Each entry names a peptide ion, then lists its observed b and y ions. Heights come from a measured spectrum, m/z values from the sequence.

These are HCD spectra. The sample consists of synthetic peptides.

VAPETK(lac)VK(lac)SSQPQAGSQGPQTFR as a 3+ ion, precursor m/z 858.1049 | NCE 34
1273.628 / 1.000 "y12"
977.480 / 0.788 "y9"
1048.517 / 0.758 "y10"
705.368 / 0.522 "y6"
637.318 / 0.357 "y12++"
175.119 / 0.325 "y1"
698.372 / 0.218 "b6"
833.426 / 0.184 "y7"
1176.576 / 0.166 "y11"
797.440 / 0.154 "b7"
648.346 / 0.121 "y5"
322.187 / 0.105 "y2"
920.458 / 0.094 "y8"
997.556 / 0.076 "b8"
423.235 / 0.063 "y3"
171.113 / 0.058 "b2"

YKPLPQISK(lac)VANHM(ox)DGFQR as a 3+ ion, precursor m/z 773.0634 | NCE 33
908.444 / 1.000 "y15++"
507.267 / 0.334 "y4"
175.119 / 0.312 "y1"
1091.469 / 0.253 "y9"
1013.512 / 0.237 "y17++"
292.166 / 0.209 "b2"
795.888 / 0.176 "y13++"
1190.537 / 0.120 "y10"
1477.685 / 0.105 "y12"
1020.432 / 0.096 "y8"
859.918 / 0.083 "y14++"
739.346 / 0.081 "y12++"
906.389 / 0.077 "y7"
453.698 / 0.064 "y7++"
622.294 / 0.055 "y5"
1590.769 / 0.051 "y13"
769.330 / 0.051 "y6"
1390.653 / 0.047 "y11"
303.178 / 0.041 "y2"
964.986 / 0.040 "y16++"
389.218 / 0.035 "b3"

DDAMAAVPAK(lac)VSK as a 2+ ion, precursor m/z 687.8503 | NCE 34
701.419 / 1.000 "y6"
302.098 / 0.790 "b3"
231.061 / 0.435 "b2"
942.562 / 0.394 "y9"
871.525 / 0.336 "y8"
800.488 / 0.273 "y7"
504.176 / 0.122 "b5"
433.139 / 0.108 "b4"
575.213 / 0.089 "b6"
533.329 / 0.087 "y4"
333.213 / 0.061 "y3"
1073.602 / 0.059 "y10"
234.145 / 0.046 "y2"
604.366 / 0.041 "y5"
147.113 / 0.040 "y1"
1144.639 / 0.011 "y11"
537.305 / 0.011 "y10++"
351.213 / 0.009 "y6++"

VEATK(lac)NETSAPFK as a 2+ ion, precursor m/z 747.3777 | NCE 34
391.234 / 1.000 "y3"
229.118 / 0.839 "b2"
893.436 / 0.591 "y8"
1265.637 / 0.383 "y11"
1093.552 / 0.339 "y9"
650.351 / 0.271 "y6"
462.271 / 0.271 "y4"
1194.600 / 0.255 "y10"
779.393 / 0.234 "y7"
147.113 / 0.228 "y1"
300.155 / 0.186 "b3"
549.303 / 0.180 "y5"
294.181 / 0.131 "y2"
697.844 / 0.089 "y12++"
1394.680 / 0.055 "y12"
547.280 / 0.054 "y9++"
401.203 / 0.041 "b4"
597.804 / 0.034 "y10++"

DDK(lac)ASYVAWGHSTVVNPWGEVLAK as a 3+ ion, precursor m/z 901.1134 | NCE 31
431.177 / 1.000 "b3"
899.499 / 0.458 "y8"
1013.541 / 0.298 "y9"
331.234 / 0.209 "y3"
502.214 / 0.191 "b4"
616.366 / 0.156 "y6"
1100.563 / 0.143 "y20++"
218.150 / 0.140 "y2"
1136.081 / 0.139 "y21++"
430.302 / 0.138 "y4"
231.061 / 0.110 "b2"
975.515 / 0.104 "y18++"
1112.610 / 0.103 "y10"
147.113 / 0.100 "y1"
450.253 / 0.093 "y8++"
1057.047 / 0.081 "y19++"
1593.838 / 0.069 "y15"
802.446 / 0.069 "y7"
1312.726 / 0.062 "y12"
589.246 / 0.056 "b5"
1536.817 / 0.056 "y14"
1399.758 / 0.050 "y13"
925.981 / 0.048 "y17++"
797.423 / 0.042 "y15++"
768.912 / 0.031 "y14++"
901.921 / 0.026 "b16++"
890.462 / 0.020 "y16++"
507.274 / 0.020 "y9++"
795.365 / 0.014 "b14++"
1043.487 / 0.012 "b18++"
1108.495 / 0.011 "b9"
1802.834 / 0.009 "b16"
1236.140 / 0.009 "y22++"
559.345 / 0.005 "y5"
1850.955 / 0.005 "y17"
1589.723 / 0.004 "b14"
1779.918 / 0.003 "y16"